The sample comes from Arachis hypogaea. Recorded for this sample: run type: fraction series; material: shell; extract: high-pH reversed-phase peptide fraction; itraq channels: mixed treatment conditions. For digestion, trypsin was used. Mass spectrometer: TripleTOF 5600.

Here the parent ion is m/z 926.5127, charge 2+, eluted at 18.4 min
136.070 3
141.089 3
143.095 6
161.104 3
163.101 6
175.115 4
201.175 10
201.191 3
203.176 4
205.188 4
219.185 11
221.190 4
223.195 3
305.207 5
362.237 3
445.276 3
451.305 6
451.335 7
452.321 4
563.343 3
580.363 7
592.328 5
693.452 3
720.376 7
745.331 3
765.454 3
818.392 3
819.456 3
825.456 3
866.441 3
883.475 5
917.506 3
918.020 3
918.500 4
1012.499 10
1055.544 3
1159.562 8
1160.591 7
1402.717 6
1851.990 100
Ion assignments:
b1	362.237
b2-H2O	445.276
y2-NH3	563.343
y2	580.363
b3	592.328
y3	693.452
b4	720.376
precursor-H2O++	917.506
b6	1012.499
b7	1159.562
Likeliest peptide: [iTRAQ8plex]-GTEQYEFIEK[iTRAQ8plex], 0.99
Modifications: an iTRAQ 8-plex tag on the N-terminus and an iTRAQ 8-plex tag on K10 | Chemical formula: C70[13C]14H130N18[15N]2O26 | Theoretical neutral mass: 1850.9876 Da | Intensity explained: 18% | Cleavages seen: 6 of 9 | Order not shown by the fragments: T2-E3, Y5-E6, E9-K10